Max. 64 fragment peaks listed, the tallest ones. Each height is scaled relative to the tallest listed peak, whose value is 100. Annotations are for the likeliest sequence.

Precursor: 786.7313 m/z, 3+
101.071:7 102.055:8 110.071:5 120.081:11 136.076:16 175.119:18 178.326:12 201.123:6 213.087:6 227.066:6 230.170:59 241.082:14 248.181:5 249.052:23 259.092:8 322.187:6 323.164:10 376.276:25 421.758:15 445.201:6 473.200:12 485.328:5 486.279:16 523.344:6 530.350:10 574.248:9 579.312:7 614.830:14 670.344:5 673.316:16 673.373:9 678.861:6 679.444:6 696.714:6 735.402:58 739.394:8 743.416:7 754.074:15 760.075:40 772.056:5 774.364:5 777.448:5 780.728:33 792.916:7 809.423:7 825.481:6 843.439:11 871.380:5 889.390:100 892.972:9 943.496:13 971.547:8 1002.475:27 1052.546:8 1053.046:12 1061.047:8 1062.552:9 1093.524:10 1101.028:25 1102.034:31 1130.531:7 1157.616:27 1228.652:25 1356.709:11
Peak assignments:
889.39 → b5
230.17 → tag ion
735.40 → y10++
780.73 → parent-H2O+++
1002.48 → b6
1157.62 → y7
1228.65 → y8
175.12 → y1
136.08 → imm(Y)
673.32 → b3
486.28 → y5++
421.76 → y4++
754.07 → parent-H3PO4+++
614.83 → y8++
241.08 → internal EE-H2O
943.50 → y14++
473.20 → b1
1356.71 → y9
843.44 → y12++
120.08 → imm(F)
892.97 → y13++
574.25 → b2
971.55 → y5
259.09 → internal EE
102.06 → imm(E)
579.31 → y7++
792.92 → y11++
101.07 → imm(Q)
1130.53 → b7
322.19 → y2
825.48 → y4-NH3
201.12 → internal TV
678.86 → y9++
445.20 → a1
679.44 → y3
871.38 → b5-H2O
670.34 → y9-NH3++
774.36 → b4
What it could be:
1) [+229.1629]-Y[+79.9663]TVTDLQAGEEYK[+229.1629]FR, secure, 99%
Modified residues: a TMT 6/10/11-plex tag on the N-terminus, phosphorylation on Y1 and a TMT 6/10/11-plex tag on K13
Theoretical neutral mass: 2357.1710 Da
Matched intensity: 68%
Backbone bonds with an ion: 13 of 14
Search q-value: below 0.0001
Source protein: Titin (Ttn, A2ASS6)
Organism: Mus musculus

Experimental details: Sample species: Mus musculus. The proteins underwent trypsin digestion. The mass spectrometer used for acquisition was Orbitrap Fusion Lumos.